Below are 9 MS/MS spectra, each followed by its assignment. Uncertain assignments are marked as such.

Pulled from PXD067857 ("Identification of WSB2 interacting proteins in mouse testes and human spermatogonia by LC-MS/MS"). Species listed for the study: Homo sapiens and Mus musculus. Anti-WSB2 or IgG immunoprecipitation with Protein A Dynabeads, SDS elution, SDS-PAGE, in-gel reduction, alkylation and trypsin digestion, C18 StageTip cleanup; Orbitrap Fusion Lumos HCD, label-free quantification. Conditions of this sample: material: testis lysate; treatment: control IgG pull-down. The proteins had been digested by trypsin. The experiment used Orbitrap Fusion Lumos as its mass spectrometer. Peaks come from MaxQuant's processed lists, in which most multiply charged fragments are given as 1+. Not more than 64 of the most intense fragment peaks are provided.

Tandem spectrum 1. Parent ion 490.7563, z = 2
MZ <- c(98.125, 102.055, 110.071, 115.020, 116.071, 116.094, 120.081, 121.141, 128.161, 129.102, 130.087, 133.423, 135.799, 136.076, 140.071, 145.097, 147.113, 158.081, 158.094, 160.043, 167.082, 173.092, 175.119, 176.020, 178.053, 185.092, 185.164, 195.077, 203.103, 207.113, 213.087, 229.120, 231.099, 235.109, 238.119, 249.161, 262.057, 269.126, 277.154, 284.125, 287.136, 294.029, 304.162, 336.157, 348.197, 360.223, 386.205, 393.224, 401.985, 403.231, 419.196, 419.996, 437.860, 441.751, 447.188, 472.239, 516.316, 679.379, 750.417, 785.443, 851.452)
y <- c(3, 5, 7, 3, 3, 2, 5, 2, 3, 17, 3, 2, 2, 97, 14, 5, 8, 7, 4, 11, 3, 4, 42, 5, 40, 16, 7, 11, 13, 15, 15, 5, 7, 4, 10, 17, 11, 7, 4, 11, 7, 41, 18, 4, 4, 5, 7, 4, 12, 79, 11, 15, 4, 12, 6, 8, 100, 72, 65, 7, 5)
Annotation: 175.119 is y1, 304.162 is y2, 403.231 is y3, 516.316 is y4, 679.379 is y5, 750.417 is y6, 231.099 is b2, 158.094 is y1-NH3, 287.136 is y2-NH3, 386.205 is y3-NH3, 213.087 is b2-H2O, 284.125 is b3-H2O, 447.188 is b4-H2O, 102.055 is a1, 203.103 is a2, 145.097 is TA-CO internal, 173.092 is TA internal, 207.113 is AY-CO internal, 229.120 is VE internal, 235.109 is AY internal, 249.161 is YI-CO internal, 277.154 is YI internal, 336.157 is TAY internal, 136.076 is imm Y
Proposed peptide: ETAYIVER
Estimated probability: 99%

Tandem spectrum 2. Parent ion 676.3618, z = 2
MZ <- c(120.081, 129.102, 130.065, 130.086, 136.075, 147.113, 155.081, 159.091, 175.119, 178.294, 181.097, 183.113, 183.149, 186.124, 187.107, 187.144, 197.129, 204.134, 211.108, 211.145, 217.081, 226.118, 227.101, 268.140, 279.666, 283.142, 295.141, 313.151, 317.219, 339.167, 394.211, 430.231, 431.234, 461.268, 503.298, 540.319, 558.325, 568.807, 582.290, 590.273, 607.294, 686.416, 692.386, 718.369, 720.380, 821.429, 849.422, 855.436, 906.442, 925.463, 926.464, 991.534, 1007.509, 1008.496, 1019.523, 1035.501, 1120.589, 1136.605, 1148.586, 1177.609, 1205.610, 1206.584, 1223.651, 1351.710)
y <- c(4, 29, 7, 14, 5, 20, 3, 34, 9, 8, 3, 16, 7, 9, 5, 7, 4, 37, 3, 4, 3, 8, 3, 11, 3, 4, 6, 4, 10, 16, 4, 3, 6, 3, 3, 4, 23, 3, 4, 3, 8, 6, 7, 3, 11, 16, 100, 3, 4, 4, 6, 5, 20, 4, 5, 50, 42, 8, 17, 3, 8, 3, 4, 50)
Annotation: 147.113 is y1, 204.134 is y2, 317.219 is y3, 503.298 is y4, 268.140 is b2, 607.294 is b6, 720.380 is b7, 849.422 is b8, 1035.501 is b9, 1148.586 is b10, 1205.610 is b11, 129.102 is y1-H2O, 130.086 is y1-NH3, 186.124 is y2-H2O, 187.107 is y2-NH3, 1223.651 is y11-NH3, 590.273 is b6-NH3, 692.386 is a7, 821.429 is a8, 1007.509 is a9, 1120.589 is a10, 1177.609 is a11, 1351.710 is precursor, 155.081 is PG internal, 283.142 is PGQ internal, 582.290 is PGQGLE internal, 159.091 is imm W
Proposed peptide: Q[Ammonia-loss]RPGQGLEWIGK
Estimated probability: 50%
Also possible: QRPGQ[Ammonia-loss]GLEWIGK (20%)

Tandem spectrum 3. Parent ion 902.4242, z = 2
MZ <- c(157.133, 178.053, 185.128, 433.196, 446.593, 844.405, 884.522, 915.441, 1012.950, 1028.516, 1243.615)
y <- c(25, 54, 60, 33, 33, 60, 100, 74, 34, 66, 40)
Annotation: 844.405 is y7, 915.441 is y8, 1028.516 is y9, 1243.615 is y11, 185.128 is b2, 157.133 is a2
Proposed peptide: IAEC[Carbamidomethyl]SSQLAE[Dehydrated]EEEKAK
Estimated probability: 10%
Also possible: IAEC[Carbamidomethyl]SSQLAEE[Dehydrated]EEKAK (10%); IAEC[Carbamidomethyl]SSQLAEEE[Dehydrated]EKAK (10%); IAEC[Carbamidomethyl]SSQLAEEEE[Dehydrated]KAK (10%)

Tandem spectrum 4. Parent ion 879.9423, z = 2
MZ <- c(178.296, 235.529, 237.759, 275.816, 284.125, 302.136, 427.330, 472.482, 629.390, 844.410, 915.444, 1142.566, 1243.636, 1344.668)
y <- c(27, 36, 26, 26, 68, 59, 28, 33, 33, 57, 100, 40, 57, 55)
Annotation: 844.410 is y7, 915.444 is y8, 1142.566 is y10, 1243.636 is y11, 1344.668 is y12, 302.136 is b3, 284.125 is b3-H2O
Proposed peptide: VSDLTTNLAE[Dehydrated]EEEKAK
Estimated probability: 10%
Also possible: VSDLTTNLAEE[Dehydrated]EEKAK (10%); VSDLTTNLAEEE[Dehydrated]EKAK (10%); VSDLTTNLAEEEE[Dehydrated]KAK (10%)

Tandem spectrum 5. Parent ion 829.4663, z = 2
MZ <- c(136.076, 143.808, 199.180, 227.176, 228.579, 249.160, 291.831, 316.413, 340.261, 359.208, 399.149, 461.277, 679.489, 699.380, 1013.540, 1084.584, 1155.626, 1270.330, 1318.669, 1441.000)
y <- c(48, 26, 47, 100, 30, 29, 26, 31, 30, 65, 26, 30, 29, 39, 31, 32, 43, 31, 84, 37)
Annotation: 359.208 is y3, 1013.540 is y10, 1084.584 is y11, 1155.626 is y12, 1318.669 is y13, 227.176 is b2, 340.261 is b3, 199.180 is a2, 461.277 is LIYA internal, 136.076 is imm Y
Proposed peptide: LLIYAAST[Dehydrated]LQSGVPSR
Estimated probability: 15%
Also possible: LLIYAAS[Dehydrated]TLQSGVPSR (10%); LLIYAASTLQS[Dehydrated]GVPSR (10%)

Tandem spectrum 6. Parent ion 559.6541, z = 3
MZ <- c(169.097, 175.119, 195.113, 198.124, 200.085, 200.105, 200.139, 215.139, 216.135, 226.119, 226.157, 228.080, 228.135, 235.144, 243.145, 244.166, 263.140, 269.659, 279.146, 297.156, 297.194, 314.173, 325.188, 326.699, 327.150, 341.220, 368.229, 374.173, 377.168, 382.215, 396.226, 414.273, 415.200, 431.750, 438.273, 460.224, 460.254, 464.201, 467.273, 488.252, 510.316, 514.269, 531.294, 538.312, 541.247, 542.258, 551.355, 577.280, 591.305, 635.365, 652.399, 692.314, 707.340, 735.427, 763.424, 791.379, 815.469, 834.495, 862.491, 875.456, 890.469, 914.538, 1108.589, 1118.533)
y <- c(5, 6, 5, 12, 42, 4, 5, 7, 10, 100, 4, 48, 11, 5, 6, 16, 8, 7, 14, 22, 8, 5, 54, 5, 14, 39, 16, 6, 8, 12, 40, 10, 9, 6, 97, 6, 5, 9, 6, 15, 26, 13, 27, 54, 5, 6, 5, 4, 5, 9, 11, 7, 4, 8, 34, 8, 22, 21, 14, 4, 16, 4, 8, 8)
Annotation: 244.166 is y2, 341.220 is y3, 438.273 is y4, 551.355 is y5, 652.399 is y6, 815.469 is y7, 914.538 is y8, 467.273 is b4, 538.312 is b5, 269.659 is b5++, 635.365 is b6, 763.424 is b7, 382.215 is b7++, 862.491 is b8, 431.750 is b8++, 226.157 is y2-H2O, 1108.589 is b10-H2O, 510.316 is a5, 735.427 is a7, 834.495 is a8, 297.156 is APQ internal, 325.188 is PK[Formyl]A internal, 396.226 is APQV internal, 488.252 is PQVY internal
Proposed peptide: GRPK[Formyl]APQVYTIPPPK
Estimated probability: 85%

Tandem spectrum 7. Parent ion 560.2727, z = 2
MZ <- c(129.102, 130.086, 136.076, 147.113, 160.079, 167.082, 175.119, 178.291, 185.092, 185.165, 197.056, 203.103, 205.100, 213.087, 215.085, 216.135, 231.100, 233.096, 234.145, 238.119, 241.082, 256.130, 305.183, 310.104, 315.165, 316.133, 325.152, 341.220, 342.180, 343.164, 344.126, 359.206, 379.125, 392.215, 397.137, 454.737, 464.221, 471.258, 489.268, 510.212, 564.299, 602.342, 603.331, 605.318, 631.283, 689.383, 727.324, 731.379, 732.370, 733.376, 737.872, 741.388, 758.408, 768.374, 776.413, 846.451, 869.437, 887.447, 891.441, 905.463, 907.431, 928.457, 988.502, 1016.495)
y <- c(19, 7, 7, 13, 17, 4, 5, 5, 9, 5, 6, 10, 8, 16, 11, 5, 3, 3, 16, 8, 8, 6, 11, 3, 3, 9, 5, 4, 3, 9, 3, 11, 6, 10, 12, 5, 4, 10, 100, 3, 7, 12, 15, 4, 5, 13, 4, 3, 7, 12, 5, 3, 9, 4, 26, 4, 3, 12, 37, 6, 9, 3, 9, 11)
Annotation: 147.113 is y1, 234.145 is y2, 305.183 is y3, 392.215 is y4, 489.268 is y5, 689.383 is y7, 776.413 is y8, 887.447 is y9, 988.502 is y10, 233.096 is b2, 344.126 is b3, 631.283 is b6, 129.102 is y1-H2O, 130.086 is y1-NH3, 216.135 is y2-H2O, 471.258 is y5-H2O, 758.408 is y8-H2O, 869.437 is y9-H2O, 215.085 is b2-H2O, 205.100 is a2, 316.133 is a3, 167.082 is PS-H2O internal, 185.092 is PS internal, 213.087 is TE[Dehydrated] internal, 238.119 is PSA-H2O internal, 256.130 is PSA internal, 343.164 is PSAS internal
Proposed peptide: MTE[Dehydrated]SSLPSASK
Estimated probability: 70%
Also possible: MTES[Dehydrated]SLPSASK (10%); MT[Dehydrated]ESSLPSASK (10%)

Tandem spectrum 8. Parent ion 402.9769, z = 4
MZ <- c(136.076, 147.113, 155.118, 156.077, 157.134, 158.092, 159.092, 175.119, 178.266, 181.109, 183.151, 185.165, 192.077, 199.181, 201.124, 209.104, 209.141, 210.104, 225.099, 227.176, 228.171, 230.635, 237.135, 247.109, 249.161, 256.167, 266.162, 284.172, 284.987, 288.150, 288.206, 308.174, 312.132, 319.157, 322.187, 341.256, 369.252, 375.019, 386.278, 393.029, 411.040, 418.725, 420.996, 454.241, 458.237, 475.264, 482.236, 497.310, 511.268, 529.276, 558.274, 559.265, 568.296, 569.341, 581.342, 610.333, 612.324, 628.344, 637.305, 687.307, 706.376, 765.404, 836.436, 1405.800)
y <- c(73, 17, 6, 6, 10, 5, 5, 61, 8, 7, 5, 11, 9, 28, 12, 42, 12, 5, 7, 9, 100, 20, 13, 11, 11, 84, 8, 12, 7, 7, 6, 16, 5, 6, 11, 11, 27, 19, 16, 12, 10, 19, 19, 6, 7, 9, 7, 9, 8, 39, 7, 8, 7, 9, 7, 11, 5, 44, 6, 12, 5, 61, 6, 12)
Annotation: 147.113 is y1, 284.172 is y2, 458.237 is y4, 529.276 is y5, 628.344 is y6, 765.404 is y7, 836.436 is y8, 418.725 is y8++, 475.264 is y9++, 256.167 is b2, 369.252 is b3, 497.310 is b4, 249.161 is b4++, 266.162 is y2-H2O, 511.268 is y5-H2O, 610.333 is y6-H2O, 228.171 is a2, 341.256 is a3, 181.109 is AH-CO internal, 209.104 is AH internal, 209.141 is HV-CO internal, 225.099 is SH internal, 237.135 is HV internal, 308.174 is AHV internal, 312.132 is SSH internal, 322.187 is LAH internal, 136.076 is imm Y
Proposed peptide: K[Formyl]VIQYLAHVASSHK
Estimated probability: 90%

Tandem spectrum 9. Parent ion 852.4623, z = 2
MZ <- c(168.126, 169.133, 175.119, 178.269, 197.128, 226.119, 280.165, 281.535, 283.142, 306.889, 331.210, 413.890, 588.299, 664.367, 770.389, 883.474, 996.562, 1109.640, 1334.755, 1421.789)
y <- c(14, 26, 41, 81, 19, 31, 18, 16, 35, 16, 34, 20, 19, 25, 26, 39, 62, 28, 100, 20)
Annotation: 175.119 is y1, 770.389 is y6, 883.474 is y7, 996.562 is y8, 1109.640 is y9, 1334.755 is y11, 1421.789 is y12, 283.142 is b3, 226.119 is PQ internal
Proposed peptide: PGQSPQLLIYLMSTR
Estimated probability: 99%